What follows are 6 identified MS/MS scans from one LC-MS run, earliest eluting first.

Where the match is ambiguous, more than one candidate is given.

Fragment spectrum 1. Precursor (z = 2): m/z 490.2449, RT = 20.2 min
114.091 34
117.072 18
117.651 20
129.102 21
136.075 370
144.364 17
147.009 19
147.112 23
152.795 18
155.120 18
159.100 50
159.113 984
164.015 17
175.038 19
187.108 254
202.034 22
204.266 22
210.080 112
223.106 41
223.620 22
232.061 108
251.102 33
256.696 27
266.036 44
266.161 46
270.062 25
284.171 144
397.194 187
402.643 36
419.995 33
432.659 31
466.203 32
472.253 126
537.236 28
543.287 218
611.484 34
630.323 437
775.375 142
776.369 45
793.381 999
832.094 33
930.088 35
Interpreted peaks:
m/z 793.38: y7
m/z 159.11: a2
m/z 630.32: y6
m/z 136.08: Y immonium
m/z 187.11: b2
m/z 543.29: y5
m/z 397.19: y7++
m/z 284.17: y2
m/z 775.38: y7-H2O
m/z 472.25: y4
m/z 266.16: y2-H2O
m/z 223.11: internal YS-CO
m/z 251.10: internal YS
m/z 147.11: y1
m/z 129.10: y1-H2O
Best hit: SVYSASTHK
P(correct): 0.99

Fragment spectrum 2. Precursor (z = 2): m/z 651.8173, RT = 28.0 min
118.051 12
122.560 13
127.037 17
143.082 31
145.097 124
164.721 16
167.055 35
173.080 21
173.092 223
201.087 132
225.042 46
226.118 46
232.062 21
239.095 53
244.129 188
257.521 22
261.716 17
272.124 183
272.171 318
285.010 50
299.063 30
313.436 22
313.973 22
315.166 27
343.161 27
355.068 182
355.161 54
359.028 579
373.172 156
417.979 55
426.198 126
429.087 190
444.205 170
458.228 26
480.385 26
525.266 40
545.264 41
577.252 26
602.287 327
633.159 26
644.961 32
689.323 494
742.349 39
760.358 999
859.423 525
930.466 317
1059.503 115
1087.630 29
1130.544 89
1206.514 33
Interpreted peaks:
m/z 760.36: y8
m/z 859.42: y9
m/z 689.32: y7
m/z 602.29: y6
m/z 272.17: y2
m/z 930.47: y10
m/z 173.09: b2
m/z 244.13: b3
m/z 272.12: internal AAE
m/z 444.21: b5
m/z 373.17: b4
m/z 201.09: internal AE
m/z 426.20: b5-H2O
m/z 145.10: a2
m/z 1059.50: y11
m/z 1130.54: y12
m/z 355.16: b4-H2O
m/z 226.12: b3-H2O
m/z 545.26: y5
m/z 525.27: b6-H2O
m/z 742.35: y8-H2O
m/z 143.08: internal AA
m/z 343.16: internal AAEA
m/z 315.17: internal VASG
Best hit: TAAEAVASGSGEPR
P(correct): 0.99

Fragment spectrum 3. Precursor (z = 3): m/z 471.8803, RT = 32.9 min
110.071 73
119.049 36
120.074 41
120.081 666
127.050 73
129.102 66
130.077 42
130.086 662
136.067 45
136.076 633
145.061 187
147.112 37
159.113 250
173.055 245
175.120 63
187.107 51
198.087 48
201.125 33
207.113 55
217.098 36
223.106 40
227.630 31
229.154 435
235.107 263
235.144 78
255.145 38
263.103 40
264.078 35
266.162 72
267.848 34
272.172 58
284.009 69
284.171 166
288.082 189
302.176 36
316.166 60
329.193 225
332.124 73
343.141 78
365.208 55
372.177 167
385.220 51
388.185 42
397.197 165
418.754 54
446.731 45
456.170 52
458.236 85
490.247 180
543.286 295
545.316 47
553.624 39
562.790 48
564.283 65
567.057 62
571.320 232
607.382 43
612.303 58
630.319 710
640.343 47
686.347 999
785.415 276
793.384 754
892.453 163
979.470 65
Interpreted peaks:
m/z 793.38: y7
m/z 630.32: y6
m/z 120.08: F immonium
m/z 130.09: y1-NH3
m/z 136.08: Y immonium
m/z 543.29: y5
m/z 235.11: internal FS
m/z 159.11: internal SV-CO
m/z 173.06: b2
m/z 288.08: b3
m/z 145.06: a2
m/z 490.25: y9++
m/z 284.17: y2
m/z 397.20: y7++
m/z 892.45: y8
m/z 110.07: H immonium
m/z 266.16: y2-H2O
m/z 129.10: y1-H2O
m/z 979.47: y9
m/z 612.30: y6-H2O
m/z 207.11: internal FS-CO
m/z 187.11: internal SV
m/z 385.22: y3
m/z 446.73: y8++
m/z 388.19: y7-H2O++
m/z 263.10: internal DF
m/z 147.11: y1
m/z 217.10: internal FS-H2O
Best hit: N[+0.9840]GDFSVYSASTHK
P(correct): 0.99

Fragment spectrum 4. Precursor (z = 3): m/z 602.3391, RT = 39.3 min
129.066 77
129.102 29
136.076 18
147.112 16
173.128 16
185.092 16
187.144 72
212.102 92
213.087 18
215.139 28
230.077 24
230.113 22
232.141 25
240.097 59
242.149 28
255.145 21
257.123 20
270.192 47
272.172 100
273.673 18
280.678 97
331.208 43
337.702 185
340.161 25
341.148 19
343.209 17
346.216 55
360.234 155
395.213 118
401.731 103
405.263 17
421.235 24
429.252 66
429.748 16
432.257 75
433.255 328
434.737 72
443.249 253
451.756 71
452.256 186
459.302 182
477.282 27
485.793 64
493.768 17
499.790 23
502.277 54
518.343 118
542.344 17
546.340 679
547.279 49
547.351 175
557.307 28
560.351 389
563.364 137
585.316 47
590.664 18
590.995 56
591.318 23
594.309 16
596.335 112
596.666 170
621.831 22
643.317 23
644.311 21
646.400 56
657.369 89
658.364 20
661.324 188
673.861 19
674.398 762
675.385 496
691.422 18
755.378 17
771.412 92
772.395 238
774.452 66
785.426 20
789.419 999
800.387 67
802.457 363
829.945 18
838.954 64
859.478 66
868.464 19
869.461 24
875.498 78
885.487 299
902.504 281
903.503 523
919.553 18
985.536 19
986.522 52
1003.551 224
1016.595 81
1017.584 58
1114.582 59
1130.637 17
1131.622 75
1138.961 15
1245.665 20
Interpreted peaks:
m/z 789.42: y7
m/z 674.40: b5
m/z 546.34: b4
m/z 903.50: b7
m/z 675.39: y6
m/z 560.35: y5
m/z 802.46: b6
m/z 433.26: b3
m/z 885.49: b7-H2O
m/z 902.50: y8
m/z 443.25: b7-H2O++
m/z 772.40: y7-NH3
m/z 1003.55: y9
m/z 452.26: b7++
m/z 337.70: b5++
m/z 459.30: y4
m/z 596.67: precursor-NH3+++
m/z 360.23: y3
m/z 395.21: y7++
m/z 518.34: a4
m/z 596.34: precursor-H2O+++
m/z 401.73: b6++
m/z 280.68: y5++
m/z 771.41: y7-H2O
m/z 212.10: internal QT-H2O
m/z 657.37: b5-NH3
m/z 1016.60: b8
m/z 1131.62: y10
m/z 187.14: internal TL-CO
m/z 451.76: y8++
m/z 1114.58: y10-NH3
m/z 646.40: a5
m/z 502.28: y9++
m/z 986.52: y9-NH3
m/z 270.19: b2
m/z 129.10: y1-H2O
m/z 557.31: b9-NH3++
m/z 215.14: internal TL
m/z 242.15: internal LQ
m/z 230.08: internal ND
m/z 499.79: b8-H2O++
m/z 621.83: y11-NH3++
m/z 230.11: internal QT
m/z 257.12: internal QQ
m/z 1245.67: b10
m/z 785.43: b6-NH3
m/z 985.54: y9-H2O
m/z 673.86: b11++
m/z 136.08: Y immonium
m/z 273.67: b4++
m/z 829.95: b14++
m/z 493.77: y9-NH3++
m/z 542.34: y5-H2O
m/z 1130.64: b9
m/z 405.26: a3
m/z 343.21: y3-NH3
m/z 147.11: y1
Best hit: RLYLQQTLNDTVGRK
P(correct): 0.99

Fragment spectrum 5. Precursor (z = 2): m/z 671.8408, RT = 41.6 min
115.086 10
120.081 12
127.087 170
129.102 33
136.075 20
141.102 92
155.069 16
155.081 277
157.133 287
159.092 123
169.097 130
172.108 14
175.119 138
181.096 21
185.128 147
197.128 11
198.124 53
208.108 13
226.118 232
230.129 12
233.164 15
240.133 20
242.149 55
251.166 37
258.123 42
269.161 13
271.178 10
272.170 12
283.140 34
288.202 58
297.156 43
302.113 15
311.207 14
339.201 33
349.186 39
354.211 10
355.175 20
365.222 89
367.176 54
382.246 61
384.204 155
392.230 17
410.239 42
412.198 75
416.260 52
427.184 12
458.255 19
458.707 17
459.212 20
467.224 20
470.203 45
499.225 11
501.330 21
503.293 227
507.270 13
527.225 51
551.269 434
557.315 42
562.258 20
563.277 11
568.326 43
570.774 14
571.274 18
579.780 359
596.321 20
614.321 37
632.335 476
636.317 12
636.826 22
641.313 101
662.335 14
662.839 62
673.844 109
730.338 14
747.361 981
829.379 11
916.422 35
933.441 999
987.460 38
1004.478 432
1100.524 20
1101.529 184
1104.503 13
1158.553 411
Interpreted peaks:
m/z 933.44: y7
m/z 747.36: y6
m/z 632.34: y5
m/z 551.27: y9++
m/z 1004.48: y8
m/z 1158.55: y10
m/z 579.78: y10++
m/z 157.13: a2
m/z 155.08: internal GP
m/z 226.12: internal GPA
m/z 503.29: y4
m/z 1101.53: y9
m/z 127.09: internal GP-CO
m/z 185.13: b2
m/z 175.12: y1
m/z 169.10: internal PA
m/z 159.09: W immonium
m/z 141.10: internal PA-CO
m/z 412.20: internal GPAW
m/z 662.84: precursor-H2O++
m/z 382.25: a5
m/z 288.20: y2
m/z 242.15: b3
m/z 416.26: y3
m/z 470.20: internal PAWD
m/z 568.33: a6
m/z 410.24: b5
m/z 258.12: internal AW
m/z 987.46: y8-NH3
m/z 614.32: y5-H2O
m/z 916.42: y7-NH3
m/z 339.20: b4
m/z 596.32: b6
m/z 355.18: internal PAW
m/z 459.21: y7-NH3++ 13C
m/z 467.22: y7++
m/z 571.27: y10-H2O++ 13C
m/z 458.71: y7-NH3++
m/z 392.23: b5-H2O
m/z 302.11: internal WD
m/z 730.34: y6-NH3
m/z 570.77: y10-H2O++
m/z 311.21: a4
m/z 636.32: y11++
m/z 230.13: internal AW-CO
m/z 271.18: y2-NH3
Best hit: ALGPAWDESQLR
P(correct): 0.99

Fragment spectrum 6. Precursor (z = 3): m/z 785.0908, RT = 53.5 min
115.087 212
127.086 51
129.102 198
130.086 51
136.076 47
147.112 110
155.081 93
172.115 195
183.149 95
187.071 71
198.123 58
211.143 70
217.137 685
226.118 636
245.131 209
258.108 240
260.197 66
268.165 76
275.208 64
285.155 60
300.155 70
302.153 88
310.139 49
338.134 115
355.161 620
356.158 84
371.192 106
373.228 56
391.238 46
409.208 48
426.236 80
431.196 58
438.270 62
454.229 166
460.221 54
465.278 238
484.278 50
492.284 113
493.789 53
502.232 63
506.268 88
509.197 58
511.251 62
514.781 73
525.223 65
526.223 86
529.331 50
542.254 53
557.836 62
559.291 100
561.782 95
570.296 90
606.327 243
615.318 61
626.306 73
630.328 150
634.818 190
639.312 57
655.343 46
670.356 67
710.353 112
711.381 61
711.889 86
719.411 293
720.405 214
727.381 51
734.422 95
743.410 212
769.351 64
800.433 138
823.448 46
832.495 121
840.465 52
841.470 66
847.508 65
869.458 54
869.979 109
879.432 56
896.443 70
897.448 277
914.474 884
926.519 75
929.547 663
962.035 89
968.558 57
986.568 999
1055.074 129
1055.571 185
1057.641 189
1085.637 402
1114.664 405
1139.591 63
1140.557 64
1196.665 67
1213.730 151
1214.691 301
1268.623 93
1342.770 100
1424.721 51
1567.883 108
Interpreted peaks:
m/z 986.57: y9
m/z 914.47: b9
m/z 217.14: internal ML-CO
m/z 929.55: y8
m/z 226.12: internal PQ
m/z 355.16: internal PQE
m/z 1085.64: y10
m/z 1214.69: y11
m/z 719.41: y6
m/z 897.45: b9-NH3
m/z 606.33: y5
m/z 258.11: internal QE
m/z 465.28: y8++
m/z 720.41: y13++
m/z 743.41: b7
m/z 245.13: internal ML
m/z 129.10: y1-H2O
m/z 634.82: b12++
m/z 454.23: internal PQEV
m/z 630.33: b6
m/z 800.43: b8
m/z 832.50: y7
m/z 492.28: y4
m/z 147.11: y1
m/z 371.19: internal LGEA
m/z 559.29: b5
m/z 561.78: b11-NH3++
m/z 183.15: internal PL-CO
m/z 155.08: internal GP
m/z 1268.62: b12
m/z 570.30: b11++
m/z 506.27: b10++
m/z 302.15: internal MLG
m/z 711.89: y13-NH3++
m/z 268.17: internal GPL
m/z 626.31: b12-NH3++
m/z 187.07: internal GE
m/z 300.16: internal LGE
m/z 211.14: internal PL
m/z 1196.67: y11-H2O
m/z 670.36: internal PLLNTM
m/z 260.20: y2
m/z 1139.59: b11
m/z 438.27: internal PLLN
m/z 511.25: internal PQEVG
m/z 285.16: internal LGN
m/z 431.20: internal MLGE
m/z 198.12: internal PQ-CO
m/z 968.56: y9-H2O
m/z 373.23: b3
m/z 460.22: internal LNTM
m/z 493.79: y9++
m/z 127.09: internal GP-CO
m/z 130.09: y1-NH3
m/z 1424.72: b14
m/z 391.24: y3
Best hit: KMLGEALGNPQEVGPLLNTMIK
P(correct): 0.99

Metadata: The material is from Homo sapiens. Spectra were acquired by HCD fragmentation.